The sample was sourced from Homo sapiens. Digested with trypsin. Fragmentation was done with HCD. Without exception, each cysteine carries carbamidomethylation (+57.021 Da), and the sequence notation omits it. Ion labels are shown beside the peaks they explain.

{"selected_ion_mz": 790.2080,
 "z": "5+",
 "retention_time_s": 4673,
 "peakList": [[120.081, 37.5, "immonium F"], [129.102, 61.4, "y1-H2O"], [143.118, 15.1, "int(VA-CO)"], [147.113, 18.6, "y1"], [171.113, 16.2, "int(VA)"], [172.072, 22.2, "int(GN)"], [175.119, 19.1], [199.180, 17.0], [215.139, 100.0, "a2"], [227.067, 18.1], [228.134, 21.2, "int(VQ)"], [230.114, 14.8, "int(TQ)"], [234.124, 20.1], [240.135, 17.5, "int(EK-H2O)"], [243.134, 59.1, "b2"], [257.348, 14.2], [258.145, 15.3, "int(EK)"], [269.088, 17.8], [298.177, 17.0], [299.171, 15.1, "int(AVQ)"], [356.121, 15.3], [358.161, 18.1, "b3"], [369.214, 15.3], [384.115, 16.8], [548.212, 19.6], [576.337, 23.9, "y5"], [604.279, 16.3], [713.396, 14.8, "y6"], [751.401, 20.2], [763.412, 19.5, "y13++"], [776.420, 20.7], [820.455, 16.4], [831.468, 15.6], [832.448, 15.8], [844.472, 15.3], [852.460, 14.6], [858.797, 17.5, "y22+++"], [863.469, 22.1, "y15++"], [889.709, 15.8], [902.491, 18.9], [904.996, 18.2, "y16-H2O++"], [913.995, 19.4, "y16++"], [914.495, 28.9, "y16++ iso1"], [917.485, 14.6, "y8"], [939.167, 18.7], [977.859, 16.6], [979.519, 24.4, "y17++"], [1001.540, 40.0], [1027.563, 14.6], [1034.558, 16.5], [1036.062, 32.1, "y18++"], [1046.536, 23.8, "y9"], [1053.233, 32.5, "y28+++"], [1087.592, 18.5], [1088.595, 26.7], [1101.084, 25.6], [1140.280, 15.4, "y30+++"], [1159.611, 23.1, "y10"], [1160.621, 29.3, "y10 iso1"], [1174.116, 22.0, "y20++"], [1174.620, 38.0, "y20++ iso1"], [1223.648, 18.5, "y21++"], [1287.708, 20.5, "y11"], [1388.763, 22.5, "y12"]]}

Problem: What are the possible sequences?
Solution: IEDGNNFGVAVQEKVFELMTSLHTKLEGFHTQISK
Confidence: confident, 99%

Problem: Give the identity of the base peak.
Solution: What appears at m/z 215.139 is a2, namely the first 2 residues (IE), charge 1+, minus CO.

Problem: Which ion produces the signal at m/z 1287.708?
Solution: Ion y11 is the peak at m/z 1287.708: the last 11 residues (KLEGFHTQISK), charge 1+.

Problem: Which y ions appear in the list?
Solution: y1, y5, y6, y8, y9, y10, y11, y12, y13, y15, y16, y17, y18, y20, y21, y22, y28 and y30.